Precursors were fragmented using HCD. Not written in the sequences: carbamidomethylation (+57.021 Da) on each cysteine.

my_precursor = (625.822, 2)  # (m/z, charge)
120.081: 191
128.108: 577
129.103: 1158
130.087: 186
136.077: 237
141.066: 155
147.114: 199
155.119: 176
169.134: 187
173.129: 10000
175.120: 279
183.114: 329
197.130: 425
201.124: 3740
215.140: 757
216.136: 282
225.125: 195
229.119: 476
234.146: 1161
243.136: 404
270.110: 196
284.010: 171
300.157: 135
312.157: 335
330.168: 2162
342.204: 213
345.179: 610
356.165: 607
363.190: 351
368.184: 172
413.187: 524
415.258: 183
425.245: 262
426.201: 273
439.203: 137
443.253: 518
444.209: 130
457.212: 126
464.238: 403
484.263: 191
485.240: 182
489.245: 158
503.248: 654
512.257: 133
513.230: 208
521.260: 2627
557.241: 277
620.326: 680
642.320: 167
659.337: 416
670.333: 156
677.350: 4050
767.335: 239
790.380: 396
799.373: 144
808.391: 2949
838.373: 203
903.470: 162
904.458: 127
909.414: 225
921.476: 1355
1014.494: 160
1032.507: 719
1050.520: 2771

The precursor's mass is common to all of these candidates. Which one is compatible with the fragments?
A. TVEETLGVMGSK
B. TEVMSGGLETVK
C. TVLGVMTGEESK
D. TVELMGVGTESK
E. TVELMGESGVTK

Option D: TVELMGVGTESK. Series b and y, matched ions: 6 for A, 3 for B, 5 for C, 13 for D and 9 for E.

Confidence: secure, 99%
Fragment assignments:
129.10 → y1-H2O
130.09 → y1-NH3
147.11 → y1
173.13 → a2
183.11 → b2-H2O
201.12 → b2
215.14 → internal-EL-CO
216.14 → y2-H2O
225.13 → internal-EL-H2O
229.12 → internal-VE
234.15 → y2
243.14 → internal-EL
312.16 → b3-H2O
330.17 → b3
342.20 → internal-VEL
345.18 → y3-H2O
363.19 → y3
415.26 → a4
425.25 → b4-H2O
443.25 → b4
464.24 → y4
503.25 → y5-H2O
521.26 → y5
620.33 → y6
659.34 → y7-H2O
677.35 → y7
790.38 → y8-H2O
808.39 → y8
903.47 → y9-H2O
904.46 → y9-NH3
921.48 → y9
1032.51 → y10-H2O
1050.52 → y10